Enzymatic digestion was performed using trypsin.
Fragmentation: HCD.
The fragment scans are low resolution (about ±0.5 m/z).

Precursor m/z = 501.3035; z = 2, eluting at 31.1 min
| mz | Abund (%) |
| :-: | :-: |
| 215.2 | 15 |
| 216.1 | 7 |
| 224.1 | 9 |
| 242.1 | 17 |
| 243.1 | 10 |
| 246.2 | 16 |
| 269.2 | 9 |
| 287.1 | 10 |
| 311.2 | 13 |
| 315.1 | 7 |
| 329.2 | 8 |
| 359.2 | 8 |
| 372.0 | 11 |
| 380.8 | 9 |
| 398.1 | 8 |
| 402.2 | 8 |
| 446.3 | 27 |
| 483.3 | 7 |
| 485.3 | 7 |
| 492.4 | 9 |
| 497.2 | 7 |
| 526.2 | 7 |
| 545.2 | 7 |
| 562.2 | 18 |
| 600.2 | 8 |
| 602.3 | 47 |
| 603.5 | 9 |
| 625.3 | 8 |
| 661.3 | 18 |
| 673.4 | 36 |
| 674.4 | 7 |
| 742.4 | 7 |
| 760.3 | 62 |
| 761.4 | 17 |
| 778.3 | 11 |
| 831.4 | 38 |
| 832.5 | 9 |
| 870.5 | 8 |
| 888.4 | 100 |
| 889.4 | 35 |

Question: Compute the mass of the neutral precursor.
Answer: A neutral mass of 1000.592 Da follows from (m/z − 1.00728) × 2.

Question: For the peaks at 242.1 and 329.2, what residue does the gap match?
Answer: They sit 87.1 apart, and that matches serine (S) (residue mass 87.0).

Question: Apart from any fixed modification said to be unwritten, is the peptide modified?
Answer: Nope.

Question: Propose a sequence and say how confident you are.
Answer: IGASAGVSIVK - firm

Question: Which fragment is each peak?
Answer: b3-H2O (224.1) | b3 (242.1) | y2 (246.2) | b4-H2O (311.2) | b4 (329.2) | y3 (359.2) | y8^2 (380.8) | y4 (446.3) | precursor-H2O^2 (492.4) | y5 (545.2) | y6 (602.3) | y6 M+1 (603.5) | b8-H2O (625.3) | y7 (673.4) | y7 M+1 (674.4) | y8-H2O (742.4) | y8 (760.3) | y8 M+1 (761.4) | y9 (831.4) | y9 M+1 (832.5) | y10-H2O (870.5) | y10 (888.4) | y10 M+1 (889.4)

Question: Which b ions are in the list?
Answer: b3 and b4.

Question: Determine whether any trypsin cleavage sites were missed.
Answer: There are none.